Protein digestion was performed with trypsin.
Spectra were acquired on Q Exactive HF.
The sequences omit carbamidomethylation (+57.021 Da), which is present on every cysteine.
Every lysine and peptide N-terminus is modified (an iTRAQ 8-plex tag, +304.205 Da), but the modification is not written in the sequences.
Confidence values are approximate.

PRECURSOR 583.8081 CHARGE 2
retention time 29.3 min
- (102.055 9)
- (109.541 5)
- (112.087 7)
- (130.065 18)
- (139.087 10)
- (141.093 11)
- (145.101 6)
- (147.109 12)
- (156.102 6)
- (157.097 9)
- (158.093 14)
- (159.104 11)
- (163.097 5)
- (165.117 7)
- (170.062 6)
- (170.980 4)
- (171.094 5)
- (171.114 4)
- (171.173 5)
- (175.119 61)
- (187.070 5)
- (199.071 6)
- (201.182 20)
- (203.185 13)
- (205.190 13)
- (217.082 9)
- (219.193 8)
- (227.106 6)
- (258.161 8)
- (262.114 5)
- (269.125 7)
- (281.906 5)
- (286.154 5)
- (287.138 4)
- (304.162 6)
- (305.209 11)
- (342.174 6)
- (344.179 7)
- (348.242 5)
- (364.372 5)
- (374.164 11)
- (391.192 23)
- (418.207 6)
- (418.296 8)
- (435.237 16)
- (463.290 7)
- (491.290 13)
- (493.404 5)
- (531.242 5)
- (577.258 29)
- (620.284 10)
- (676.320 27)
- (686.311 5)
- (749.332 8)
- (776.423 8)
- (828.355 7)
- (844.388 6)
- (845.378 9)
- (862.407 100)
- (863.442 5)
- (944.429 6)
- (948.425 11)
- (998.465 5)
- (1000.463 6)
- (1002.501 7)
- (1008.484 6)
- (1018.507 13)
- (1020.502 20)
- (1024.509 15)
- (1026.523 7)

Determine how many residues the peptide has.
7 amino acid residues.

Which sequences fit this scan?
WVGESER [0.90]

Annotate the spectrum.
175.12 → y1
577.26 → y5
676.32 → y6
391.19 → y3
158.09 → y1-17
491.29 → b1
374.16 → y3-17
305.21 → whole tag
102.06 → E immonium
776.42 → b4
112.09 → R-17 immonium
463.29 → a1
304.16 → y2
863.44 → b5
286.15 → y2-18
287.14 → y2-17

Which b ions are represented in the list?
b1, b4 and b5.